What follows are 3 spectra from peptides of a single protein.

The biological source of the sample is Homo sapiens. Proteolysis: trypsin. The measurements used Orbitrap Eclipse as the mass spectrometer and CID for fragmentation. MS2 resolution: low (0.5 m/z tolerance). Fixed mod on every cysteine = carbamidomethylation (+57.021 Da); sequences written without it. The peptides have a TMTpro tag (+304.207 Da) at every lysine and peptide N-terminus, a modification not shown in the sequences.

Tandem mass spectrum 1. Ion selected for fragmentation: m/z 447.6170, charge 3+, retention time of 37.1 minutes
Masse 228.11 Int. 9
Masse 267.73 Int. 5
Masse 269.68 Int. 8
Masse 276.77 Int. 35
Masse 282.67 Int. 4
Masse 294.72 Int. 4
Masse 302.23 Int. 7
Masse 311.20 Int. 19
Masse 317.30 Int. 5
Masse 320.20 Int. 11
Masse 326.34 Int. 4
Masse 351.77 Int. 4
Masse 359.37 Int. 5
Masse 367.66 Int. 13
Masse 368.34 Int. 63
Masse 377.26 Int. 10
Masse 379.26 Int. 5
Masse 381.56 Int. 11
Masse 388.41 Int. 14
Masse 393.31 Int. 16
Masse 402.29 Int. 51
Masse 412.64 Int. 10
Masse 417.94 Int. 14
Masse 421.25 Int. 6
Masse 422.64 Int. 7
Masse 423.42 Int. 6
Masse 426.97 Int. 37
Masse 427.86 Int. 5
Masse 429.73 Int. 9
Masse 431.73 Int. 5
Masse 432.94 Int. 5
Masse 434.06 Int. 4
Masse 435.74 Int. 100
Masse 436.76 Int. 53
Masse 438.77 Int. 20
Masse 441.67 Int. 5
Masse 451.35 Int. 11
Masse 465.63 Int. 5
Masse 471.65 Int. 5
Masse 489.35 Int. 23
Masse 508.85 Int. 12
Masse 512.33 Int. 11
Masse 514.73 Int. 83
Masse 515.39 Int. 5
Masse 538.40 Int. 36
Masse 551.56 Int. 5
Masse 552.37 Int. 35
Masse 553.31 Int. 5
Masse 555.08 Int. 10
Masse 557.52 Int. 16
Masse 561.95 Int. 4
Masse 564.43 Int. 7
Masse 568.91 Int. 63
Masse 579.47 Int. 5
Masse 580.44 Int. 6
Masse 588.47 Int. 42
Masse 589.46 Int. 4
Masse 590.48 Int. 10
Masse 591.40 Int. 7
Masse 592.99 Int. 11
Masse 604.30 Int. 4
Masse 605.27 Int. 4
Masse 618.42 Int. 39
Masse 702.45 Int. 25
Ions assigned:
451.35  y1
538.40  y2
269.68  y2 2+
320.20  y3 2+
377.26  y4 2+
426.97  y5 2+
489.35  b2
588.47  b3
702.45  b4
351.77  b4 2+
402.29  b5 2+
417.94  y5-H2O 2+
393.31  b5-H2O 2+
589.46  b3 M+1
Proposed sequence: IAVNTSK [99%]

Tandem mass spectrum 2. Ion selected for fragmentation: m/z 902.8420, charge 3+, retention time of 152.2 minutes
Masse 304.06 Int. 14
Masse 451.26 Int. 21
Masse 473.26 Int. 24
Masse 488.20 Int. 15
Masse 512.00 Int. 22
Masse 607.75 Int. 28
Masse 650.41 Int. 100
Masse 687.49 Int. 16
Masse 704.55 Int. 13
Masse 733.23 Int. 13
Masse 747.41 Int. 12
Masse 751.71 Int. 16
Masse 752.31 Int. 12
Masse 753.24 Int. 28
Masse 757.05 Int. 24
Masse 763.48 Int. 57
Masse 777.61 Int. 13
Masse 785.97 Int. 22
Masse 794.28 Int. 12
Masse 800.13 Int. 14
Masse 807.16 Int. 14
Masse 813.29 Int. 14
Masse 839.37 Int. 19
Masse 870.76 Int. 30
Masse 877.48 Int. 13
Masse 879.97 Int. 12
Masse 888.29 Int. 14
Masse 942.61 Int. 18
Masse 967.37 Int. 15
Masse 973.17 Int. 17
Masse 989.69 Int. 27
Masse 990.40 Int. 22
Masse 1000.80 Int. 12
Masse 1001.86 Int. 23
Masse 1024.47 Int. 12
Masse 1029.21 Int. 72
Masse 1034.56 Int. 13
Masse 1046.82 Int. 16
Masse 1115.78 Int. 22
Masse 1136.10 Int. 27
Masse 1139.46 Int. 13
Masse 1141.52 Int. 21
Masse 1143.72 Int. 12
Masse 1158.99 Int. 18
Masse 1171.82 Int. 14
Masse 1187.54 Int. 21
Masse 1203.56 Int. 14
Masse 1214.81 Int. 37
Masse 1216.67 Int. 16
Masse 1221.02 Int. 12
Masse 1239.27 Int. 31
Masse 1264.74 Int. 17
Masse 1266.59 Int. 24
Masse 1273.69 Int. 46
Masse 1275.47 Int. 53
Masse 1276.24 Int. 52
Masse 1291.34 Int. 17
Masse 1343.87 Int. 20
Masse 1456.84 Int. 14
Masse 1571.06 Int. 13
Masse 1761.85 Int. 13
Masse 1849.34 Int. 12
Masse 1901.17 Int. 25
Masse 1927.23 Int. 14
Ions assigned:
704.55  y3
1214.81  y8
1343.87  y9
1456.84  y10
1571.06  y11
785.97  y11 2+
1029.21  y15 2+
650.41  b3
763.48  b4
1761.85  b13
1266.59  b17 2+
687.49  y3-NH3
Proposed sequence: VMDIPYLNLEGPDLQPKR [99%]

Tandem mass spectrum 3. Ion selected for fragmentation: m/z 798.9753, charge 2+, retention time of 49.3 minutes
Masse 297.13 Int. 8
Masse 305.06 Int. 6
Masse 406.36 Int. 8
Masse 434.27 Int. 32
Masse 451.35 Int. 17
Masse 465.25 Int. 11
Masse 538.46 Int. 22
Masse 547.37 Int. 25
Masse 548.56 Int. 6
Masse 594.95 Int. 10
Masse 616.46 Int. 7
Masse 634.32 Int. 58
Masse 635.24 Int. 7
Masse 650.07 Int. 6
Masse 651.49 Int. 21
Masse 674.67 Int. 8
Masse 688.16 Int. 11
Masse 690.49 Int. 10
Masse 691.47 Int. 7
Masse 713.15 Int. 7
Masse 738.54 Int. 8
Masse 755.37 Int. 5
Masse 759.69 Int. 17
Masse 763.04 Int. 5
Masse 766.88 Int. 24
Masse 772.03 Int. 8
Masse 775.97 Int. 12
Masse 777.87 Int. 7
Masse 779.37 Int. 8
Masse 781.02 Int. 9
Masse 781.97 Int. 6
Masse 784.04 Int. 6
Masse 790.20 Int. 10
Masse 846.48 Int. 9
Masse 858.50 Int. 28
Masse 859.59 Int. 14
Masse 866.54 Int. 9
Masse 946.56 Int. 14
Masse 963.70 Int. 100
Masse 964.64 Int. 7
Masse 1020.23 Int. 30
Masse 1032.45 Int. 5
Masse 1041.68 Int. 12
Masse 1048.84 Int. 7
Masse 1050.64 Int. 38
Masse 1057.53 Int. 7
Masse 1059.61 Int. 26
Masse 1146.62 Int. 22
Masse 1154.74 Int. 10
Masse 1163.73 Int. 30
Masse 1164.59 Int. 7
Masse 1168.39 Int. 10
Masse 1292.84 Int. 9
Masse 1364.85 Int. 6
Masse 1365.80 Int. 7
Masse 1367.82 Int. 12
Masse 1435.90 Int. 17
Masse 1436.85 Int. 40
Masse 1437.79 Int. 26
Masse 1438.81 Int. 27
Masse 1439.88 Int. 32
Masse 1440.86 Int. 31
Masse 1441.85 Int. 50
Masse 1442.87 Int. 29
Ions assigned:
451.35  y1
538.46  y2
651.49  y3
738.54  y4
866.54  y6
963.70  y7
1050.64  y8
1163.73  y9
434.27  b1
547.37  b2
634.32  b3
946.56  b7
1059.61  b8
1146.62  b9
616.46  b3-H2O
1041.68  b8-H2O
406.36  a1
790.20  prec-H2O 2+
548.56  b2 M+1
635.24  b3 M+1
964.64  y7 M+1
1164.59  y9 M+1
Proposed sequence: ELSPAGSISK [99%]

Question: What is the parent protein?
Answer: Poly(A)-specific ribonuclease PARN (PARN, O95453).

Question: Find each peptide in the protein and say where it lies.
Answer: VMDIPYLNLEGPDLQPKR (427-444), IAVNTSK (493-499), ELSPAGSISK (617-626).

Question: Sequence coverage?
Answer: Residues covered: 35; residues in the protein: 639; coverage: 5%.